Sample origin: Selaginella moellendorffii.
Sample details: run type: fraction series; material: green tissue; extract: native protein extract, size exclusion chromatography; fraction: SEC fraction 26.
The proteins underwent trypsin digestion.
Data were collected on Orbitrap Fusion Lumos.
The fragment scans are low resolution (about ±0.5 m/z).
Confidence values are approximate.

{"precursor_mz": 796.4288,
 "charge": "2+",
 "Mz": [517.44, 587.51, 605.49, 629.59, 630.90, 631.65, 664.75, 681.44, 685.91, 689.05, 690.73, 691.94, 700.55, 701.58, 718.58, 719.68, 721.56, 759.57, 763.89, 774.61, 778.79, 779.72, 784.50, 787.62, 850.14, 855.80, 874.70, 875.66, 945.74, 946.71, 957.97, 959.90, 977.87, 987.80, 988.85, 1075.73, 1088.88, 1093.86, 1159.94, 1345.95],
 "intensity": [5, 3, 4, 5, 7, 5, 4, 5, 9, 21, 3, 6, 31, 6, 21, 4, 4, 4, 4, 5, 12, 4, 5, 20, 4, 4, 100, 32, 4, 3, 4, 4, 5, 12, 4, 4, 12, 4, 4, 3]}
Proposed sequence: FVADATIPFIDIGGR (high, 90%)
Molecular formula: C74H114N18O21 | Calculated monoisotopic mass: 1590.8406 Da | Share of listed intensity explained: 62% | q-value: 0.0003 | Observed mass: 1590.843 Da | Residues the ladder does not order: F1-V2, A3-D4, P8-I10, D11-R15
Annotated peaks: 874.70 y8, 875.66 y8 isotope, 700.55 b7-H2O, 718.58 b7, 1088.88 y10, 987.80 y9, 701.58 b7-H2O isotope, 517.44 y5, 759.57 y7-H2O, 719.68 b7 isotope, 605.49 b6, 988.85 y9 isotope, 1159.94 y11, 1075.73 b10, 587.51 b6-H2O, 1345.95 y13